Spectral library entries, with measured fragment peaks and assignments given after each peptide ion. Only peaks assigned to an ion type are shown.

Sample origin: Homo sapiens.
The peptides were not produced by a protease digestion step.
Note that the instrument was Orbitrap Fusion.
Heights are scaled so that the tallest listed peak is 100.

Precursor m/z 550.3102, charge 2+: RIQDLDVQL
84.045 | 7 Q-17 immonium / 86.097 | 15 L/I immonium
101.072 | 8 Q immonium / 132.103 | 7 y1
200.141 | 3 internal VQ-28 / 228.136 | 4 internal VQ
242.152 | 9 y2-18 / 243.136 | 8 y2-17
260.163 | 10 y2 / 398.255 | 3 b3
496.256 | 5 b4-17 / 513.283 | 17 b4
626.368 | 10 b5 / 724.369 | 6 b6-17
741.395 | 100 b6 / 812.470 | 2 a7
840.464 | 65 b7 / 968.525 | 40 b8
1099.625 | 27 p
Conf.: 99%